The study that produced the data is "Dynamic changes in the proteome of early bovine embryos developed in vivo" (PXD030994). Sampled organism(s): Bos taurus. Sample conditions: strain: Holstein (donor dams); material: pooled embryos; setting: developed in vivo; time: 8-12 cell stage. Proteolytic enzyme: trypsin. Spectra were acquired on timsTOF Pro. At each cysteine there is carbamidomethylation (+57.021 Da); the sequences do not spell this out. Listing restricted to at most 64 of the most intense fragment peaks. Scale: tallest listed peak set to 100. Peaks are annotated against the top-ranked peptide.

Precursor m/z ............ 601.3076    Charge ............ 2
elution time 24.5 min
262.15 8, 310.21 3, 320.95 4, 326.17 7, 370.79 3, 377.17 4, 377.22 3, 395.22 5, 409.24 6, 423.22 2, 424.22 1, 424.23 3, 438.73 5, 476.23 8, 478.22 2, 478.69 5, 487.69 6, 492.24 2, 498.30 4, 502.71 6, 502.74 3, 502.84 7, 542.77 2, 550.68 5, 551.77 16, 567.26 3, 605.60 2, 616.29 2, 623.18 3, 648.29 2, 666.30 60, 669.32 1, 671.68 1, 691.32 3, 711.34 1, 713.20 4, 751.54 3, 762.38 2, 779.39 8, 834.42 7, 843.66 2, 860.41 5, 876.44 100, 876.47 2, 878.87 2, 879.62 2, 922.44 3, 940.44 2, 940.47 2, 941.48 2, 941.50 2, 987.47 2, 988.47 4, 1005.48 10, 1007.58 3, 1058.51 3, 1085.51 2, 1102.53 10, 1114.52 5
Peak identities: 262.15 (y2) | 377.17 (y3) | 478.22 (y4) | 666.30 (y6) | 779.39 (y7) | 876.44 (y8) | 438.73 (y8++) | 1005.48 (y9) | 1102.53 (y10) | 551.77 (y10++) | 326.17 (b3) | 423.22 (b4) | 940.47 (b9) | 648.29 (y6-H2O) | 987.47 (y9-H2O) | 1085.51 (y10-NH3) | 542.77 (y10-H2O++) | 922.44 (b9-H2O) | 395.22 (a4) | 941.48 (b9 isotope)
Possible sequences:
1) VPEPLTSTDSR 99%
Chemical formula: C50H84N14O20 | Monoisotopic mass: 1200.5986 Da | Precursor error: +1.7 ppm | Explained intensity: 66% | Protein: Metalloendopeptidase (TLL2, F1MF35) | Protein positions: 435-445 | Stretches of unproven order: T6-S7, S10-R11